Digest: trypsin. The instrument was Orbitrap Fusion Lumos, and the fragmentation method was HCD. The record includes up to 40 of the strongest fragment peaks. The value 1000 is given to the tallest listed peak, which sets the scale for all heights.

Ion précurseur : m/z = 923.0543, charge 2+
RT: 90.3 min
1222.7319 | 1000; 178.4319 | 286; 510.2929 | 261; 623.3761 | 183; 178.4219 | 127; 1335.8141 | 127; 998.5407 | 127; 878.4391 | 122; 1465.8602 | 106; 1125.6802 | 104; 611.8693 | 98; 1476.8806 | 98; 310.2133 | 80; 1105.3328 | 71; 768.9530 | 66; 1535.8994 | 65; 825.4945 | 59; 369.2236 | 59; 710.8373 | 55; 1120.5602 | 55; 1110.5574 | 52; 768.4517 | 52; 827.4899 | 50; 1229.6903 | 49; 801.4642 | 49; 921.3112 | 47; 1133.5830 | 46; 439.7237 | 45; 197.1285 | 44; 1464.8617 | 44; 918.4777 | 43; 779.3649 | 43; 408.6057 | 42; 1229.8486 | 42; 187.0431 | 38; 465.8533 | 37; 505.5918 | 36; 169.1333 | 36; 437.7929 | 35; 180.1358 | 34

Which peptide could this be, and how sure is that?
PVIAELPPKVSVFVPPR
Match confidence: 99%

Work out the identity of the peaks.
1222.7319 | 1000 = y11; 178.4319 | 286 = none; 510.2929 | 261 = b5; 623.3761 | 183 = b6; 178.4219 | 127 = none; 1335.8141 | 127 = y12; 998.5407 | 127 = none; 878.4391 | 122 = none; 1465.8602 | 106 = none; 1125.6802 | 104 = y10; 611.8693 | 98 = y11++; 1476.8806 | 98 = b14; 310.2133 | 80 = b3; 1105.3328 | 71 = none; 768.9530 | 66 = y14++ iso1; 1535.8994 | 65 = y14; 825.4945 | 59 = none; 369.2236 | 59 = y3; 710.8373 | 55 = none; 1120.5602 | 55 = none; 1110.5574 | 52 = none; 768.4517 | 52 = y14++; 827.4899 | 50 = b16-NH3++; 1229.6903 | 49 = none; 801.4642 | 49 = y7; 921.3112 | 47 = none; 1133.5830 | 46 = none; 439.7237 | 45 = none; 197.1285 | 44 = b2; 1464.8617 | 44 = y13; 918.4777 | 43 = none; 779.3649 | 43 = none; 408.6057 | 42 = none; 1229.8486 | 42 = none; 187.0431 | 38 = none; 465.8533 | 37 = none; 505.5918 | 36 = none; 169.1333 | 36 = a2; 437.7929 | 35 = none; 180.1358 | 34 = none

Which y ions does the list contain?
y3, y7, y10, y11, y12, y13 and y14.

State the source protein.
Immunoglobulin heavy constant mu (IGHM, P01871), residues 104 to 120 (other genes whose proteins hold it: 1).

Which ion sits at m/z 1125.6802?
Peak m/z 1125.6802 -> y10: the last 10 residues (PKVSVFVPPR), charge 1+.

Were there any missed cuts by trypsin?
No cut occurred after K9, so the count is 1.